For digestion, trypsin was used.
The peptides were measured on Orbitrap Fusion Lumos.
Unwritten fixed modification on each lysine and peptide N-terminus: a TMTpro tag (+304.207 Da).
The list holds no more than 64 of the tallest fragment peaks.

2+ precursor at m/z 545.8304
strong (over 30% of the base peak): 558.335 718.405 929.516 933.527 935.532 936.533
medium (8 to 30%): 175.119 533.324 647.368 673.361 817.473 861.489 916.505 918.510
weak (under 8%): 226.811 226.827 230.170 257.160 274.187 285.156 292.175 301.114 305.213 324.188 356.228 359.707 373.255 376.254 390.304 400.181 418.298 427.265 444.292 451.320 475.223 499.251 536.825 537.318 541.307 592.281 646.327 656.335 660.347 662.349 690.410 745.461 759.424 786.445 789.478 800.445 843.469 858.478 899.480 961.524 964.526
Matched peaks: 175.119 is y1, 274.187 is y2, 373.255 is y3, 444.292 is y4, 558.335 is y5, 673.361 is y6, 418.298 is b1, 533.324 is b2, 647.368 is b3, 718.405 is b4, 817.473 is b5, 257.160 is y2-NH3, 356.228 is y3-NH3, 427.265 is y4-NH3, 541.307 is y5-NH3, 656.335 is y6-NH3, 800.445 is b5-NH3, 390.304 is a1, 690.410 is a4, 789.478 is a5, 536.825 is parent-H2O^2+, 537.318 is parent-NH3^2+, 285.156 is NAV internal, 301.114 is DNA internal, 400.181 is DNAV internal, 305.213 is cleaved tag
Rank 1: IDNAVVR, secure
Modifications: only the fixed ones
Chemical formula: C41[13C]7H84N12[15N]2O14
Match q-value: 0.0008
Stretches of unproven order: none